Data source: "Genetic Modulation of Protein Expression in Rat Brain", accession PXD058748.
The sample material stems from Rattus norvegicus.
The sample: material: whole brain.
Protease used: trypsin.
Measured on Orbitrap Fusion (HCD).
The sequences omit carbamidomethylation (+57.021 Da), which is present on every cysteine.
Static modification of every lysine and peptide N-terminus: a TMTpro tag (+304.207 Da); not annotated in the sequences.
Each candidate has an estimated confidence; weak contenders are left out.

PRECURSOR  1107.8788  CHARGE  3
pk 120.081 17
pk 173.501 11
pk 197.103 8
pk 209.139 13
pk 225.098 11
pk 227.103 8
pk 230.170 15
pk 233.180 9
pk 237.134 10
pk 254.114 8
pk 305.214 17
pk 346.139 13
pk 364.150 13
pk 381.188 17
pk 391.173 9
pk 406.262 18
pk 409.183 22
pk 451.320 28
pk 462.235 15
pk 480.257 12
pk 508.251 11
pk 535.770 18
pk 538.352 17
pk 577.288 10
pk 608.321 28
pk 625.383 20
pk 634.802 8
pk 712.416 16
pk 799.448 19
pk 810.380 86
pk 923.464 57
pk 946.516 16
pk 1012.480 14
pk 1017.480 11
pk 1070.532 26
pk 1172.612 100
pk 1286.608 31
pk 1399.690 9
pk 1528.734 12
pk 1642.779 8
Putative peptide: TSDSDIFTDIENPSSHVPEFSSSSK (confidence 0.99)
Theoretical neutral mass: 3320.6182 Da; Explained intensity: 80%; Cleavages seen: 16 of 24; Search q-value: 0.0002; Measured neutral mass: 3320.615 Da; Stretches of unproven order: S2-D3, S4-D5, T8-D9, P13-V17, P18-E19
What each peak is: 120.081 = imm F, 197.103 = int SH-CO, 209.139 = int HV-CO, 225.098 = int SH, 227.103 = int PE, 237.134 = int HV, 305.214 = tag ion, 346.139 = int FTD-H2O, 364.150 = int FTD, 406.262 = b1, 409.183 = int PSSH, 451.320 = y1, 508.251 = int PSSHV, 538.352 = y2, 608.321 = b3, 625.383 = y3, 712.416 = y4, 799.448 = y5, 810.380 = b5, 923.464 = b6, 946.516 = y6, 1070.532 = b7, 1172.612 = y8, 1286.608 = b9, 1399.690 = b10, 1528.734 = b11, 1642.779 = b12